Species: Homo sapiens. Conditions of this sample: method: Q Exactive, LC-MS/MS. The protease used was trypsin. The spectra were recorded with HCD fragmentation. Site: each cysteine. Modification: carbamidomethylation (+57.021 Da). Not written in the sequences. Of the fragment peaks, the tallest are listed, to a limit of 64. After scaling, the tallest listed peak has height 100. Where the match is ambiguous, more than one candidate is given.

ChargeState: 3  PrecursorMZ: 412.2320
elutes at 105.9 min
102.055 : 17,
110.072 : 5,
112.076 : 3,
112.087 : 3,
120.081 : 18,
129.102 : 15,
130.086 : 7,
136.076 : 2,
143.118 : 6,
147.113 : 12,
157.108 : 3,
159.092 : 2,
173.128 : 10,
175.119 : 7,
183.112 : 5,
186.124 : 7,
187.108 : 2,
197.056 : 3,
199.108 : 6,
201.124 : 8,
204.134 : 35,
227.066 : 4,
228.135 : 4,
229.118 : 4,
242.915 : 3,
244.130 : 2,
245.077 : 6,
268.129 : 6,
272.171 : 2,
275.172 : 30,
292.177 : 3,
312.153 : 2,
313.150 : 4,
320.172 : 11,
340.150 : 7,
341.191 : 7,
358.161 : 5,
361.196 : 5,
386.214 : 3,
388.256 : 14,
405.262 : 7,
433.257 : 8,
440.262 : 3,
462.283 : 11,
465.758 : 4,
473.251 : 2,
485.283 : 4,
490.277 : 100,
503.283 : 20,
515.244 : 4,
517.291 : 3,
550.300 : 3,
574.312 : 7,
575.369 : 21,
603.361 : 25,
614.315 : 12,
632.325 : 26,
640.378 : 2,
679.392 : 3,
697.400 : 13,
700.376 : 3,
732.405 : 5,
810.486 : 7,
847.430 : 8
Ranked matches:
1) RYLGIEDLAGK, probability 0.99
Modifications: none
Mass error: +2.0 ppm
Protein: Urocanate hydratase (UROC1, Q96N76)
Taxon: Homo sapiens
Measured neutral mass: 1233.674 Da
Residues whose order the peaks leave open: R1-Y2
What each peak is: 490.277 = b4+, 204.134 = y2+, 275.172 = y3+, 632.325 = y6+, 603.361 = b5+, 575.369 = a5+, 503.283 = y5+, 102.055 = E immonium, 129.102 = y1-H2O+, 388.256 = y4+, 147.113 = y1+, 614.315 = y6-H2O+, 462.283 = a4+, 320.172 = b2+, 847.430 = b7+, 433.257 = b3+, 201.124 = internal-DL-CO, 130.086 = y1-NH3+, 340.150 = internal-IED-H2O, 405.262 = a3+, 186.124 = y2-H2O+, 245.077 = internal-ED, 358.161 = internal-IED, 732.405 = b6+, 229.118 = internal-DL, 227.066 = internal-ED-H2O, 292.177 = a2+, 112.087 = R-NH3 immonium, 473.251 = b4-NH3+, 187.108 = y2-NH3+, 136.076 = Y immonium